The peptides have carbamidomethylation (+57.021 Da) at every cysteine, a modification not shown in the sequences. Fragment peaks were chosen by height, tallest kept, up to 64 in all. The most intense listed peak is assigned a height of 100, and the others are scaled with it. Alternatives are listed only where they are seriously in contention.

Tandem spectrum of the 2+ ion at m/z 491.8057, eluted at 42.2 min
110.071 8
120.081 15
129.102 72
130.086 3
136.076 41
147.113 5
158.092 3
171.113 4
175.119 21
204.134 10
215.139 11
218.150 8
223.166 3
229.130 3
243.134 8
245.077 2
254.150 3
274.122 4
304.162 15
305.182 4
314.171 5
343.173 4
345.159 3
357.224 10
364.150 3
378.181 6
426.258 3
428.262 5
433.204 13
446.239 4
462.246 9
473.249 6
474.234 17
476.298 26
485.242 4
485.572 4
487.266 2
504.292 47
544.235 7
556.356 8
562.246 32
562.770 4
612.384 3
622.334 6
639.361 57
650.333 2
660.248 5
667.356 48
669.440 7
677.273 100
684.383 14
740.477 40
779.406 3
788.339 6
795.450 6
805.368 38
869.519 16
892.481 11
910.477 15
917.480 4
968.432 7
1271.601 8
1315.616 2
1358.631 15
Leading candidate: IEAIVRPGK (prob. 0.90)
Mods: none
Theoretical neutral mass: 981.5971 Da
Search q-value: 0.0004
Neutral mass: 981.597 Da
Order taken from the database: V5-P7
Peak identities:
129.10,y1-H2O
740.48,y7
869.52,y8
215.14,a2
204.13,y2
243.13,b2
556.36,y5
669.44,y6
147.11,y1
314.17,b3
130.09,y1-NH3
426.26,y8-H2O++
Probable second peptide in the scan: RLSFYKDEEER, 3+, precursor 491.24. Ions: y1 175.12, y2 304.16, b3 357.22, y3 433.20, b4 504.29, y4 562.25, b5 667.36, y5 677.27, b6 795.45, y6 805.37, b7 910.48, y7 968.43, y10 1315.62

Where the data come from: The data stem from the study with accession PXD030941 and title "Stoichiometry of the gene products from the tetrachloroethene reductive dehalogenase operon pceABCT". Protease for the digest: trypsin. The instrument in this experiment was Orbitrap Exploris 480.